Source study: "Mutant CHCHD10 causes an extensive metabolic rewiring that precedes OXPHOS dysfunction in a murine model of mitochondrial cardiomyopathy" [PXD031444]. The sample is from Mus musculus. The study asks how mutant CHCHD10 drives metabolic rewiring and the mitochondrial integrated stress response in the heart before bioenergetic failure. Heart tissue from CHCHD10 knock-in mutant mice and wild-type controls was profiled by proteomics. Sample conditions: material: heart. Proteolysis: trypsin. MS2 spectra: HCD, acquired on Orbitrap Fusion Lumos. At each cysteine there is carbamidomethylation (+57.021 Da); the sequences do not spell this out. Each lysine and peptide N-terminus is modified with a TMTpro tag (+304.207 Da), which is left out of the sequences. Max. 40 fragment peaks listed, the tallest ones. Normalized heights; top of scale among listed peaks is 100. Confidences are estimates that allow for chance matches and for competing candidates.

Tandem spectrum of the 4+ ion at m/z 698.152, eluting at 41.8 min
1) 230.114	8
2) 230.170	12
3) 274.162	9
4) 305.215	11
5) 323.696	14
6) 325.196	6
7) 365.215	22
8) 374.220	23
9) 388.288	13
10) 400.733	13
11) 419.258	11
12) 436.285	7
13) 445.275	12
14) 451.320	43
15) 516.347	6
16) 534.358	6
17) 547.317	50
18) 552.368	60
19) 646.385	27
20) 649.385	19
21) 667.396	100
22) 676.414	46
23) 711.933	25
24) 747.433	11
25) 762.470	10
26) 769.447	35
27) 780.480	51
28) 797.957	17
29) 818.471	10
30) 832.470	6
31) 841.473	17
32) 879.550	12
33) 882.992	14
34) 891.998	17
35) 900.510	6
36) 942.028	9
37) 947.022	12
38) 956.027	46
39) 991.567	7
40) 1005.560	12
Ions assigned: 667.396 (y3) | 552.368 (y2) | 780.480 (y4) | 547.317 (b2) | 676.414 (b7^2+) | 956.027 (b13^2+) | 451.320 (y1) | 769.447 (b9^2+) | 646.385 (b3) | 711.933 (b8^2+) | 649.385 (y3-H2O) | 797.957 (b10^2+) | 841.473 (b11^2+) | 891.998 (b12^2+) | 882.992 (b12-H2O^2+) | 879.550 (y5) | 1005.560 (b14^2+) | 947.022 (b13-H2O^2+) | 747.433 (b4) | 305.215 (tag ion) | 419.258 (b1) | 762.470 (y4-H2O) | 818.471 (b5) | 230.114 (int TQ) | 534.358 (y2-H2O) | 832.470 (b11-H2O^2+) | 325.196 (y3-H2O^2+)
First choice: NQVTATKADGSTQVIDTK
Confidence: confident, 99%
Formula: C101[13C]21H208N26[15N]6O40
Calculated mass: 2788.5752 Da
Intensity explained: 82%
Backbone bonds with an ion: 16 of 17
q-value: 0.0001
From protein: Dihydrolipoyl dehydrogenase, mitochondrial (Dld, O08749)
Position in protein: 160-177
Organism: Mus musculus
Order not fixed by the main ion series: T6-K7